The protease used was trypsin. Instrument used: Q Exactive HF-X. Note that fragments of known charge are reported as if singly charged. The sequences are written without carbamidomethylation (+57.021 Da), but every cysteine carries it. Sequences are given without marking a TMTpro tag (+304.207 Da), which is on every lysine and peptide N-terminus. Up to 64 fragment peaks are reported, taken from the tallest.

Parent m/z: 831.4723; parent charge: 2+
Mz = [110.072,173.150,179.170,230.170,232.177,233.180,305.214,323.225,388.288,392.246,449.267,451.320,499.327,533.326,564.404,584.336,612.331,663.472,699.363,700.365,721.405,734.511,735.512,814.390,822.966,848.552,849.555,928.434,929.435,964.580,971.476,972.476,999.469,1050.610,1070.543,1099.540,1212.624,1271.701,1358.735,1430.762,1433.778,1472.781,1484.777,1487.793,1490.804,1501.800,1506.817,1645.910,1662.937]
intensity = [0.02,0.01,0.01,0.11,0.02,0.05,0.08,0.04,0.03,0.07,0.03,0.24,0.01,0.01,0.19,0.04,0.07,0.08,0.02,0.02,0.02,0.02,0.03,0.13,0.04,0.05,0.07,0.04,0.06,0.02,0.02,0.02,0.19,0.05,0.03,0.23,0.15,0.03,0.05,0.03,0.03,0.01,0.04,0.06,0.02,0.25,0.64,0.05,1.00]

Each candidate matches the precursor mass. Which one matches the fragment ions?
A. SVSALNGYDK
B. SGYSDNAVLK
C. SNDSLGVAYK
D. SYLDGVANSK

Answer: B

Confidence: 0.99
Assigned peaks: 305.214 is whole tag | 392.246 is b1 | 449.267 is b2 | 451.320 is y1 | 564.404 is y2 | 584.336 is a3 | 612.331 is b3 | 663.472 is y3 | 699.363 is b4 | 734.511 is y4 | 814.390 is b5 | 848.552 is y5 | 928.434 is b6 | 971.476 is a7 | 999.469 is b7 | 1050.610 is y7